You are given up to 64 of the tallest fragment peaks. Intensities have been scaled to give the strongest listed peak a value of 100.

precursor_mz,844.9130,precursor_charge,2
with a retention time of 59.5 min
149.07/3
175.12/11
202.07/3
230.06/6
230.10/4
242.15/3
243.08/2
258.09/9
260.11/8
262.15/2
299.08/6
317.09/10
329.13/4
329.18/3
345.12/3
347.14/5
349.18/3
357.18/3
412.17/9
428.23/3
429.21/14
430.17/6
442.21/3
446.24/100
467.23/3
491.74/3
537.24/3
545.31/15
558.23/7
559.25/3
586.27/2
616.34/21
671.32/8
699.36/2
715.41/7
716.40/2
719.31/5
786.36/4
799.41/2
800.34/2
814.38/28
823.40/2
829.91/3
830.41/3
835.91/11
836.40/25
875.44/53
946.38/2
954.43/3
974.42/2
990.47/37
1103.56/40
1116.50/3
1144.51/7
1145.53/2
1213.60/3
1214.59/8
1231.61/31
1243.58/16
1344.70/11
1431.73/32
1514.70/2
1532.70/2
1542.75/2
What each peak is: none made
First choice: unassigned

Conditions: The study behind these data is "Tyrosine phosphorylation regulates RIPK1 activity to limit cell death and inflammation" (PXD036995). Sample source (organism): Homo sapiens. Recorded for this sample: strain: HEK293T; material: cells; genotype: overexpression of Flag-tagged human RIPK1; treatment: anti-Flag pull-down of Flag-RIPK1; extract: anti-Flag immunoprecipitate, in-gel tryptic digest. The peptides come from proteins digested with trypsin. Instrument: Orbitrap Fusion (fragmentation by HCD).